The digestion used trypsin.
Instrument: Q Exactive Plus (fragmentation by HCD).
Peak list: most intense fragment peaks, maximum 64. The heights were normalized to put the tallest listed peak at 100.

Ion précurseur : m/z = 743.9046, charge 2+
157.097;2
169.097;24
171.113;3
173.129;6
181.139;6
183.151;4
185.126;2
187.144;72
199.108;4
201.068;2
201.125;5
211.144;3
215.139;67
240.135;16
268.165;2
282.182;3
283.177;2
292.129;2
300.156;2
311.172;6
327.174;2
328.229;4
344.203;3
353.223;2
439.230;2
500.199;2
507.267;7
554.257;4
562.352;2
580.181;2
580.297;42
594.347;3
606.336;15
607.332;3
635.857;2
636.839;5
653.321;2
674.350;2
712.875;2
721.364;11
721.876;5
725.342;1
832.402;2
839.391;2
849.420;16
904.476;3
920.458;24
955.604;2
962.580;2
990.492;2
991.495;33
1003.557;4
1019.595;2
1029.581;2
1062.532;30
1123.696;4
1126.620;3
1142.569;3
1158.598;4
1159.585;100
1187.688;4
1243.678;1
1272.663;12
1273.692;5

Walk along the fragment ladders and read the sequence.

Charge 2+ and m/z 743.9046 put the neutral mass of the precursor at 1485.795 Da.

Reading from the C-terminal end, the y series starts at water plus a proton (19.018):
y1 181.139: +162.121 = R(+6.02)
y2 344.203: +163.064 = Y
y3 507.267: +163.064 = Y
y4 606.336: +99.069 = V
y5 721.364: +115.028 = D
y6 849.420: +128.056 = Q
y7 920.458: +71.038 = A
y8 991.495: +71.037 = A
y9 1062.532: +71.037 = A
y10 1159.585: +97.053 = P
y11 1272.663: +113.078 = L/I
Gap between the last y ion and the whole peptide (MH+): 214.14 = possibly L/I + T (order not shown)

From these steps alone: {214.14}LPAAAQDVYYR(+6.02). Any L could be I.

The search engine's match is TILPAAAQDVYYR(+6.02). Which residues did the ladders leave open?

- TI: calculated 214.132, observed 214.14
The whole peptide comes to 1485.792 Da, against 1485.795 measured.

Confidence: 99%
Matched peaks: 169.097 is PA internal, 181.139 is y(1), 183.151 is LP-CO internal, 187.144 is a(2), 211.144 is LP internal, 215.139 is b(2), 240.135 is PAA internal, 282.182 is LPA internal, 311.172 is PAAA internal, 327.174 is y(2)-NH3, 344.203 is y(2), 439.230 is PAAAQ internal, 507.267 is y(3), 554.257 is PAAAQD internal, 580.297 is y(10)²⁺, 606.336 is y(4), 636.839 is y(11)²⁺, 721.364 is y(5), 832.402 is y(6)-NH3, 849.420 is y(6), 920.458 is y(7), 991.495 is y(8), 1062.532 is y(9), 1142.569 is y(10)-NH3, 1159.585 is y(10), 1272.663 is y(11)